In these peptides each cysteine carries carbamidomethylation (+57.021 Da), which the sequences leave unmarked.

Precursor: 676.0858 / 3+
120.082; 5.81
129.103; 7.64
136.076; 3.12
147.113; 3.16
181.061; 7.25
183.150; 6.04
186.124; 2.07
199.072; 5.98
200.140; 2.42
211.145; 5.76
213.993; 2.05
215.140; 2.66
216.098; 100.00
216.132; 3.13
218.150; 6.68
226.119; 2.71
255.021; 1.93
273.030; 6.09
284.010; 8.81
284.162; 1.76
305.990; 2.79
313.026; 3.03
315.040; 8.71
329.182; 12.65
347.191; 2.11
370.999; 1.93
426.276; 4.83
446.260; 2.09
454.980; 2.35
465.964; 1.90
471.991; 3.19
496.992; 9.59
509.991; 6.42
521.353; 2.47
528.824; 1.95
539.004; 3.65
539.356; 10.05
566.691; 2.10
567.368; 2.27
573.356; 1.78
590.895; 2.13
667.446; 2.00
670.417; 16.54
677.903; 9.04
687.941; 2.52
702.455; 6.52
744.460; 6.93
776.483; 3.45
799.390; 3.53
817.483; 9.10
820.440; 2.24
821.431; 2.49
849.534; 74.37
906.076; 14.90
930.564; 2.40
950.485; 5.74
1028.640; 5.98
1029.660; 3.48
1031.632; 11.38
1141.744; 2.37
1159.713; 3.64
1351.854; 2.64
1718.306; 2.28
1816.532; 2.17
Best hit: SQIPLSKIKTLFPLIEAK
Confidence: 0.99
Modifications: none
Chemical formula: C96H164N22O25
Monoisotopic mass: 2025.2238 Da
Backbone bonds with an ion: 11 of 17
Taxon: Homo sapiens
Stretches of unproven order: S1-Q2, P4-L5, S6-I8, K9-T10
Interpreted peaks: imm(F) (120.082), y1-H2O (129.103), y1 (147.113), int. IP-CO (183.150), b2-NH3 (199.072), y2-H2O (200.140), int. IP (211.145), int. TL (215.140), b2 (216.098), y2 (218.150), b3 (329.182), y3 (347.191), int. PLSKI (539.356), y15(3+) (566.691), y5 (573.356), int. PLSKIK (667.446), y6 (670.417), y13(2+) (744.460), y7 (817.483), y15(2+) (849.534), y16(2+) (906.076), y8 (930.564), y10 (1159.713)

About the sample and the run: Derived from Homo sapiens. The protease used was trypsin. MS2 fragmentation method: HCD.